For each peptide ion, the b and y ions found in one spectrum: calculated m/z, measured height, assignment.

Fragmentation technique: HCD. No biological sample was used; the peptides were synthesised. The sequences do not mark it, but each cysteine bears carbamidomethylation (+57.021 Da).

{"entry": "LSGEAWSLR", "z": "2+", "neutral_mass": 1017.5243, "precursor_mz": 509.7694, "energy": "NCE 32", "msms": [
  {"mz": 175.119, "intensity": 25, "assignment": "y1"},
  {"mz": 201.123, "intensity": 52, "assignment": "b2"},
  {"mz": 258.145, "intensity": 7, "assignment": "b3"},
  {"mz": 288.203, "intensity": 4, "assignment": "y2"},
  {"mz": 375.235, "intensity": 26, "assignment": "y3"},
  {"mz": 387.187, "intensity": 5, "assignment": "b4"},
  {"mz": 458.225, "intensity": 4, "assignment": "b5"},
  {"mz": 561.314, "intensity": 41, "assignment": "y4"},
  {"mz": 632.352, "intensity": 55, "assignment": "y5"},
  {"mz": 761.394, "intensity": 16, "assignment": "y6"},
  {"mz": 818.416, "intensity": 100, "assignment": "y7"},
  {"mz": 905.448, "intensity": 96, "assignment": "y8"}
]}

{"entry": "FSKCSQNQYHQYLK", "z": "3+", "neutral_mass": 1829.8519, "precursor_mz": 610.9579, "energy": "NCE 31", "msms": [
  {"mz": 147.113, "intensity": 19, "assignment": "y1"},
  {"mz": 235.108, "intensity": 8, "assignment": "b2"},
  {"mz": 260.197, "intensity": 8, "assignment": "y2"},
  {"mz": 344.692, "intensity": 5, "assignment": "y5^2"},
  {"mz": 363.203, "intensity": 2, "assignment": "b3"},
  {"mz": 423.260, "intensity": 7, "assignment": "y3"},
  {"mz": 426.224, "intensity": 3, "assignment": "y6^2"},
  {"mz": 426.687, "intensity": 1, "assignment": "b7^2"},
  {"mz": 523.233, "intensity": 5, "assignment": "b4"},
  {"mz": 547.275, "intensity": 5, "assignment": "y8^2"},
  {"mz": 551.319, "intensity": 7, "assignment": "y4"},
  {"mz": 611.304, "intensity": 100, "assignment": "y9^2"},
  {"mz": 640.777, "intensity": 6, "assignment": "b10^2"},
  {"mz": 654.820, "intensity": 8, "assignment": "y10^2"},
  {"mz": 688.378, "intensity": 16, "assignment": "y5"},
  {"mz": 704.807, "intensity": 10, "assignment": "b11^2"},
  {"mz": 734.836, "intensity": 29, "assignment": "y11^2"},
  {"mz": 738.324, "intensity": 3, "assignment": "b6"},
  {"mz": 786.338, "intensity": 12, "assignment": "b12^2"},
  {"mz": 798.883, "intensity": 16, "assignment": "y12^2"},
  {"mz": 842.399, "intensity": 18, "assignment": "y13^2"},
  {"mz": 842.880, "intensity": 22, "assignment": "b13^2"},
  {"mz": 851.441, "intensity": 15, "assignment": "y6"},
  {"mz": 979.500, "intensity": 4, "assignment": "y7"},
  {"mz": 1093.542, "intensity": 5, "assignment": "y8"},
  {"mz": 1308.633, "intensity": 2, "assignment": "y10"}
]}

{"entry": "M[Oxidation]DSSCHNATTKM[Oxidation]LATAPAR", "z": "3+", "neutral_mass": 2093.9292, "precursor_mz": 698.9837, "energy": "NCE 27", "msms": [
  {"mz": 263.070, "intensity": 30, "assignment": "b2"},
  {"mz": 343.209, "intensity": 19, "assignment": "y3"},
  {"mz": 414.246, "intensity": 25, "assignment": "y4"},
  {"mz": 423.729, "intensity": 18, "assignment": "y8^2"},
  {"mz": 515.294, "intensity": 74, "assignment": "y5"},
  {"mz": 538.300, "intensity": 18, "assignment": "y10^2"},
  {"mz": 586.331, "intensity": 100, "assignment": "y6"},
  {"mz": 625.250, "intensity": 16, "assignment": "b11^2"},
  {"mz": 749.893, "intensity": 27, "assignment": "y14^2"},
  {"mz": 829.909, "intensity": 21, "assignment": "y15^2"},
  {"mz": 846.450, "intensity": 49, "assignment": "y8"},
  {"mz": 873.425, "intensity": 27, "assignment": "y16^2"},
  {"mz": 916.941, "intensity": 41, "assignment": "y17^2"},
  {"mz": 974.454, "intensity": 28, "assignment": "y18^2"},
  {"mz": 1020.351, "intensity": 27, "assignment": "b9"},
  {"mz": 1121.399, "intensity": 33, "assignment": "b10"},
  {"mz": 1249.494, "intensity": 32, "assignment": "b11"}
]}

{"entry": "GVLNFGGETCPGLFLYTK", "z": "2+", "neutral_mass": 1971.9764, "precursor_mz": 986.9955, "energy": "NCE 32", "msms": [
  {"mz": 147.113, "intensity": 9, "assignment": "y1"},
  {"mz": 157.097, "intensity": 19, "assignment": "b2"},
  {"mz": 248.160, "intensity": 30, "assignment": "y2"},
  {"mz": 270.181, "intensity": 23, "assignment": "b3"},
  {"mz": 384.224, "intensity": 12, "assignment": "b4"},
  {"mz": 411.224, "intensity": 38, "assignment": "y3"},
  {"mz": 524.308, "intensity": 34, "assignment": "y4"},
  {"mz": 531.293, "intensity": 16, "assignment": "b5"},
  {"mz": 549.786, "intensity": 1, "assignment": "y9^2"},
  {"mz": 588.314, "intensity": 2, "assignment": "b6"},
  {"mz": 600.310, "intensity": 2, "assignment": "y10^2"},
  {"mz": 645.336, "intensity": 1, "assignment": "b7"},
  {"mz": 671.376, "intensity": 39, "assignment": "y5"},
  {"mz": 784.460, "intensity": 7, "assignment": "y6"},
  {"mz": 795.387, "intensity": 2, "assignment": "y14^2"},
  {"mz": 841.482, "intensity": 8, "assignment": "y7"},
  {"mz": 852.409, "intensity": 1, "assignment": "y15^2"},
  {"mz": 875.426, "intensity": 2, "assignment": "b9"},
  {"mz": 938.535, "intensity": 100, "assignment": "y8"},
  {"mz": 1035.456, "intensity": 2, "assignment": "b10"},
  {"mz": 1098.565, "intensity": 24, "assignment": "y9"},
  {"mz": 1189.531, "intensity": 1, "assignment": "b12"},
  {"mz": 1199.613, "intensity": 31, "assignment": "y10"},
  {"mz": 1302.615, "intensity": 1, "assignment": "b13"},
  {"mz": 1328.656, "intensity": 9, "assignment": "y11"},
  {"mz": 1385.677, "intensity": 19, "assignment": "y12"},
  {"mz": 1442.698, "intensity": 48, "assignment": "y13"},
  {"mz": 1589.767, "intensity": 12, "assignment": "y14"},
  {"mz": 1703.810, "intensity": 4, "assignment": "y15"}
]}

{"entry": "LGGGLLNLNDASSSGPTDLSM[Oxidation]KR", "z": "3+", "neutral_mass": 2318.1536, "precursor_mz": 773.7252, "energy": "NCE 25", "msms": [
  {"mz": 171.113, "intensity": 20, "assignment": "b2"},
  {"mz": 175.119, "intensity": 5, "assignment": "y1"},
  {"mz": 228.134, "intensity": 14, "assignment": "b3"},
  {"mz": 285.156, "intensity": 17, "assignment": "b4"},
  {"mz": 398.240, "intensity": 29, "assignment": "b5"},
  {"mz": 510.761, "intensity": 8, "assignment": "y9^2"},
  {"mz": 511.324, "intensity": 14, "assignment": "b6"},
  {"mz": 597.793, "intensity": 5, "assignment": "y11^2"},
  {"mz": 641.309, "intensity": 10, "assignment": "y12^2"},
  {"mz": 676.827, "intensity": 8, "assignment": "y13^2"},
  {"mz": 734.341, "intensity": 19, "assignment": "y14^2"},
  {"mz": 765.392, "intensity": 14, "assignment": "y6"},
  {"mz": 791.362, "intensity": 67, "assignment": "y15^2"},
  {"mz": 847.904, "intensity": 61, "assignment": "y16^2"},
  {"mz": 866.440, "intensity": 8, "assignment": "y7"},
  {"mz": 904.926, "intensity": 96, "assignment": "y17^2"},
  {"mz": 961.468, "intensity": 100, "assignment": "y18^2"},
  {"mz": 963.493, "intensity": 9, "assignment": "y8"},
  {"mz": 1018.010, "intensity": 30, "assignment": "y19^2"},
  {"mz": 1046.521, "intensity": 23, "assignment": "y20^2"},
  {"mz": 1075.031, "intensity": 51, "assignment": "y21^2"}
]}

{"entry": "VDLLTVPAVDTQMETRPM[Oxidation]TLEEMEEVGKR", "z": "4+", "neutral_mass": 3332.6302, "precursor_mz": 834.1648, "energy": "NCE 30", "msms": [
  {"mz": 175.119, "intensity": 73, "assignment": "y1"},
  {"mz": 215.103, "intensity": 59, "assignment": "b2"},
  {"mz": 328.187, "intensity": 83, "assignment": "b3"},
  {"mz": 459.304, "intensity": 12, "assignment": "y4"},
  {"mz": 542.318, "intensity": 12, "assignment": "b5"},
  {"mz": 588.346, "intensity": 20, "assignment": "y5"},
  {"mz": 717.389, "intensity": 23, "assignment": "y6"},
  {"mz": 848.429, "intensity": 21, "assignment": "y7"},
  {"mz": 898.424, "intensity": 100, "assignment": "y23^3"},
  {"mz": 911.445, "intensity": 43, "assignment": "y15^2"},
  {"mz": 975.967, "intensity": 29, "assignment": "y16^2"},
  {"mz": 977.472, "intensity": 26, "assignment": "y8"},
  {"mz": 1041.487, "intensity": 53, "assignment": "y17^2"},
  {"mz": 1105.516, "intensity": 34, "assignment": "y18^2"},
  {"mz": 1106.515, "intensity": 47, "assignment": "y9"},
  {"mz": 1156.040, "intensity": 43, "assignment": "y19^2"},
  {"mz": 1213.553, "intensity": 67, "assignment": "y20^2"},
  {"mz": 1263.088, "intensity": 49, "assignment": "y21^2"}
]}

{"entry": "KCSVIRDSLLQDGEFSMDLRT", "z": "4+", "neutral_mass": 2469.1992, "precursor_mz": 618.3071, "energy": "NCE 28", "msms": [
  {"mz": 120.066, "intensity": 36, "assignment": "y1"},
  {"mz": 276.167, "intensity": 6, "assignment": "y2"},
  {"mz": 389.251, "intensity": 39, "assignment": "y3"},
  {"mz": 435.213, "intensity": 12, "assignment": "y7^2"},
  {"mz": 504.278, "intensity": 33, "assignment": "y4"},
  {"mz": 530.284, "intensity": 25, "assignment": "b9^2"},
  {"mz": 586.826, "intensity": 40, "assignment": "b10^2"},
  {"mz": 635.318, "intensity": 36, "assignment": "y5"},
  {"mz": 650.856, "intensity": 27, "assignment": "b11^2"},
  {"mz": 708.369, "intensity": 28, "assignment": "b12^2"},
  {"mz": 722.350, "intensity": 71, "assignment": "y6"},
  {"mz": 736.880, "intensity": 31, "assignment": "b13^2"},
  {"mz": 801.401, "intensity": 100, "assignment": "b14^2"},
  {"mz": 869.419, "intensity": 37, "assignment": "y7"},
  {"mz": 874.935, "intensity": 12, "assignment": "b15^2"}
]}

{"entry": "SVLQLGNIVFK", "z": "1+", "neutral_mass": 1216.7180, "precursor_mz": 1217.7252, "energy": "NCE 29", "msms": [
  {"mz": 294.181, "intensity": 17, "assignment": "y2"},
  {"mz": 428.250, "intensity": 33, "assignment": "b4"},
  {"mz": 506.334, "intensity": 23, "assignment": "y4"},
  {"mz": 541.334, "intensity": 18, "assignment": "b5"},
  {"mz": 598.356, "intensity": 25, "assignment": "b6"},
  {"mz": 620.377, "intensity": 16, "assignment": "y5"},
  {"mz": 677.398, "intensity": 67, "assignment": "y6"},
  {"mz": 712.399, "intensity": 50, "assignment": "b7"},
  {"mz": 790.482, "intensity": 42, "assignment": "y7"},
  {"mz": 825.483, "intensity": 100, "assignment": "b8"},
  {"mz": 918.541, "intensity": 23, "assignment": "y8"},
  {"mz": 924.551, "intensity": 31, "assignment": "b9"},
  {"mz": 1031.625, "intensity": 20, "assignment": "y9"}
]}

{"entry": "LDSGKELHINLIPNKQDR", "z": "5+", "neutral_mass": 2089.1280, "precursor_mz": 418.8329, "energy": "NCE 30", "msms": [
  {"mz": 175.119, "intensity": 33, "assignment": "y1"},
  {"mz": 209.606, "intensity": 1, "assignment": "y3^2"},
  {"mz": 229.118, "intensity": 11, "assignment": "b2"},
  {"mz": 253.137, "intensity": 3, "assignment": "y6^3"},
  {"mz": 273.653, "intensity": 6, "assignment": "y4^2"},
  {"mz": 290.146, "intensity": 11, "assignment": "y2"},
  {"mz": 316.150, "intensity": 1, "assignment": "b3"},
  {"mz": 330.675, "intensity": 7, "assignment": "y5^2"},
  {"mz": 369.865, "intensity": 2, "assignment": "b10^3"},
  {"mz": 373.172, "intensity": 1, "assignment": "b4"},
  {"mz": 379.201, "intensity": 100, "assignment": "y6^2"},
  {"mz": 404.235, "intensity": 3, "assignment": "y10^3"},
  {"mz": 418.204, "intensity": 98, "assignment": "y3"},
  {"mz": 435.743, "intensity": 5, "assignment": "y7^2"},
  {"mz": 440.730, "intensity": 23, "assignment": "b8^2"},
  {"mz": 449.921, "intensity": 3, "assignment": "y11^3"},
  {"mz": 487.616, "intensity": 6, "assignment": "y12^3"},
  {"mz": 492.285, "intensity": 1, "assignment": "y8^2"},
  {"mz": 497.272, "intensity": 10, "assignment": "b9^2"},
  {"mz": 530.630, "intensity": 1, "assignment": "y13^3"},
  {"mz": 546.299, "intensity": 28, "assignment": "y4"},
  {"mz": 549.307, "intensity": 11, "assignment": "y9^2"},
  {"mz": 554.293, "intensity": 78, "assignment": "b10^2"},
  {"mz": 573.328, "intensity": 3, "assignment": "y14^3"},
  {"mz": 592.336, "intensity": 6, "assignment": "y15^3"},
  {"mz": 605.849, "intensity": 6, "assignment": "y10^2"},
  {"mz": 610.835, "intensity": 20, "assignment": "b11^2"},
  {"mz": 621.346, "intensity": 1, "assignment": "y16^3"},
  {"mz": 630.309, "intensity": 6, "assignment": "b6"},
  {"mz": 660.342, "intensity": 24, "assignment": "y5"},
  {"mz": 674.378, "intensity": 2, "assignment": "y11^2"},
  {"mz": 743.393, "intensity": 2, "assignment": "b7"},
  {"mz": 757.395, "intensity": 46, "assignment": "y6"},
  {"mz": 870.479, "intensity": 2, "assignment": "y7"},
  {"mz": 880.452, "intensity": 6, "assignment": "b8"},
  {"mz": 983.563, "intensity": 1, "assignment": "y8"},
  {"mz": 993.536, "intensity": 1, "assignment": "b9"},
  {"mz": 1107.579, "intensity": 2, "assignment": "b10"},
  {"mz": 1220.663, "intensity": 1, "assignment": "b11"}
]}

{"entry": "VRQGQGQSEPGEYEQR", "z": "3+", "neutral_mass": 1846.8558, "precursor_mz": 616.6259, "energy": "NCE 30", "msms": [
  {"mz": 175.119, "intensity": 2, "assignment": "y1"},
  {"mz": 256.177, "intensity": 5, "assignment": "b2"},
  {"mz": 285.161, "intensity": 2, "assignment": "b5^2"},
  {"mz": 303.178, "intensity": 6, "assignment": "y2"},
  {"mz": 313.672, "intensity": 3, "assignment": "b6^2"},
  {"mz": 377.701, "intensity": 6, "assignment": "b7^2"},
  {"mz": 384.235, "intensity": 1, "assignment": "b3"},
  {"mz": 421.217, "intensity": 7, "assignment": "b8^2"},
  {"mz": 432.220, "intensity": 4, "assignment": "y3"},
  {"mz": 439.704, "intensity": 71, "assignment": "y7^2"},
  {"mz": 441.257, "intensity": 2, "assignment": "b4"},
  {"mz": 485.739, "intensity": 3, "assignment": "b9^2"},
  {"mz": 562.776, "intensity": 1, "assignment": "b11^2"},
  {"mz": 569.315, "intensity": 11, "assignment": "b5"},
  {"mz": 595.283, "intensity": 11, "assignment": "y4"},
  {"mz": 626.337, "intensity": 8, "assignment": "b6"},
  {"mz": 724.326, "intensity": 6, "assignment": "y5"},
  {"mz": 754.395, "intensity": 13, "assignment": "b7"},
  {"mz": 781.348, "intensity": 19, "assignment": "y6"},
  {"mz": 841.427, "intensity": 7, "assignment": "b8"},
  {"mz": 878.400, "intensity": 100, "assignment": "y7"},
  {"mz": 970.470, "intensity": 36, "assignment": "b9"},
  {"mz": 1007.443, "intensity": 4, "assignment": "y8"},
  {"mz": 1094.475, "intensity": 8, "assignment": "y9"}
]}